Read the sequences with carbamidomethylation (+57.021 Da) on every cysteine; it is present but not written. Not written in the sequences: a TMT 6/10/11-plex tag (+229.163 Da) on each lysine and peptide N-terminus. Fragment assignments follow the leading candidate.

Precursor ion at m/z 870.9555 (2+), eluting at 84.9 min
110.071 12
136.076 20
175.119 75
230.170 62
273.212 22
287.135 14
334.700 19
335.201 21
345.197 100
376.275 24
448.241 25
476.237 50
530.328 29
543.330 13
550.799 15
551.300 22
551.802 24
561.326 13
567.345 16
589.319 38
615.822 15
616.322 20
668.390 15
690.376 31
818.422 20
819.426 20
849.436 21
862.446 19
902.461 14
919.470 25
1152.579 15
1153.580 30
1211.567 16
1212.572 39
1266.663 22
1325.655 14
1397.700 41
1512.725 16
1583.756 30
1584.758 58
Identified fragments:
175.12	y1 +R
530.33	y4 +LIE
1152.58	y9
345.20	b1 +D
476.24	b2 +M
589.32	b3 +L
690.38	b4 +T
818.42	b5 +Q
919.47	b6 +T
1211.57	b8 +YE
287.14	y2-NH3
902.46	b6-NH3
448.24	a2
561.33	a3
862.45	precursor-NH3^2
136.08	Y immonium
230.17	whole tag
819.43	b5+i
Proposed peptides:
* DMLTQTYELIER, 99%
Mods: only the fixed ones
Chemical formula: C73[13C]4H126N17[15N]O25S
Precursor mass error: -0.1 ppm
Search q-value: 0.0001
Protein match: General transcription factor 3C polypeptide 1 (Gtf3c1, Q8K284)
Protein's organism: Mus musculus
Order not shown by the fragments: Y7-E8, L9-E11

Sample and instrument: Organisms in this study: Homo sapiens and Mus musculus. The sample: method: TMT isobaric labelling, high pH reversed-phase fractionation, nanoLC-MS/MS DDA; fraction: fraction 11. Enzyme: trypsin. The method of fragmentation was HCD.